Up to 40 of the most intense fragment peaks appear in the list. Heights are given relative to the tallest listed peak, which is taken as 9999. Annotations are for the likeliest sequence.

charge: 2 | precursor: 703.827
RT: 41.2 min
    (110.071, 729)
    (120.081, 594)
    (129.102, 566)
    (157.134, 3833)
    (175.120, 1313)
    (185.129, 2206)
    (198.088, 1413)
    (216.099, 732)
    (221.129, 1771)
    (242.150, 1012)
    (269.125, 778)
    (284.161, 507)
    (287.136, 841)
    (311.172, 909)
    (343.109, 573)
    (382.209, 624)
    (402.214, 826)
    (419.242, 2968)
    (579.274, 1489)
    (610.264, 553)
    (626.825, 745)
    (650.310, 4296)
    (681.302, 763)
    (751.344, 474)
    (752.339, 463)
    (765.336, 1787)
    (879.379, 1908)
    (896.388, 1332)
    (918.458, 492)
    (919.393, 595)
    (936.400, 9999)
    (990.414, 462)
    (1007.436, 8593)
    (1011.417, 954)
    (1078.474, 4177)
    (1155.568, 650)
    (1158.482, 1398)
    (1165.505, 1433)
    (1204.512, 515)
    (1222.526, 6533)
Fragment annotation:
m/z 120.081: imm F
m/z 157.134: a2
m/z 175.120: y1
m/z 185.129: b2
m/z 198.088: internal-GSA-H2O
m/z 216.099: internal-GSA
m/z 242.150: b3
m/z 287.136: internal-GSAA
m/z 311.172: b4-H2O
m/z 382.209: b5-H2O
m/z 402.214: y3-NH3
m/z 419.242: y3
m/z 579.274: y4
m/z 650.310: y5
m/z 765.336: y6
m/z 879.379: y7
m/z 936.400: y8
m/z 990.414: y9-NH3
m/z 1007.436: y9
m/z 1078.474: y10
m/z 1165.505: y11
m/z 1204.512: y12-H2O
m/z 1222.526: y12
Proposed peptides:
  ALGSAAGNDAC[+57.0215]PFR: confident
PTMs: carbamidomethylation on C11
Chemical formula: C58H91N19O20S
Calculated mass: 1405.6408 Da
Bond coverage: 11 of 13
Protein: Holocytochrome c-type synthase (TGME49_293390, A0A125YRJ4)
Species: Toxoplasma gondii

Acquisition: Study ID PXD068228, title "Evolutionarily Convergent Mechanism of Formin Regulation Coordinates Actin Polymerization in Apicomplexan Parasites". This sample is of Toxoplasma gondii ME49 origin. The sample: strain: ME49; extract: in-gel tryptic digest. Proteins were subjected to digestion with trypsin. MS instrument: Orbitrap Eclipse.